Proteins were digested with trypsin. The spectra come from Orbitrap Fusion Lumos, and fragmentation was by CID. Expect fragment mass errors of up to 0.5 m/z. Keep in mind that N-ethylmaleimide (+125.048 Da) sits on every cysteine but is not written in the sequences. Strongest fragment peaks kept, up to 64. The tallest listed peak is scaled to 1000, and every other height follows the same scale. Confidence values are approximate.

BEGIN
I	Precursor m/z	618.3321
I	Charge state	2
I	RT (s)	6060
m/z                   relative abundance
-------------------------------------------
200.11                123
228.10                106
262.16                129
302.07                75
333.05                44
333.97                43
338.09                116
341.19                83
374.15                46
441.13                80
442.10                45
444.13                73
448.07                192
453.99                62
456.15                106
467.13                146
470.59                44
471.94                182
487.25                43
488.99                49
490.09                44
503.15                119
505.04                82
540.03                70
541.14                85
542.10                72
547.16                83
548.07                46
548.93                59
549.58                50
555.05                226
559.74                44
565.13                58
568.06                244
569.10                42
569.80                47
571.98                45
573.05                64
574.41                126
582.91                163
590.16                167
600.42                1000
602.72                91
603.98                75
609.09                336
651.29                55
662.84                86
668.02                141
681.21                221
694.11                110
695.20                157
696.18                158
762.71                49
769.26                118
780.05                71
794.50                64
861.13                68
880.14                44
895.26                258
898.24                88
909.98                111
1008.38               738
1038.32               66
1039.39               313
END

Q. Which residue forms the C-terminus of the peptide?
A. That is arginine (R).

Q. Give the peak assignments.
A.
1008.38,y8
609.09,parent-H2O^2
895.26,y7
568.06,y4
555.05,b5
681.21,y5
448.07,y7^2
467.13,y3
200.11,a2
769.26,b7
338.09,y2
228.10,b2
456.15,b4
898.24,b8
341.19,b3 or y5^2
651.29,b6-NH3
569.10,y4 isotope

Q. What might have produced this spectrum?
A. NILDVLTEYR (firm)

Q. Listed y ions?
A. y2, y3, y4, y5, y7 and y8.

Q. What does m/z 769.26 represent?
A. For m/z 769.26, the assignment is b7: the first 7 residues (NILDVLT), charge 1+.

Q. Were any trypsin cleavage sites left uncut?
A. Missed sites: 0.

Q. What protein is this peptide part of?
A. Phospholipase B1, membrane-associated (Plb1, Q3TTY0), residues 417 to 426.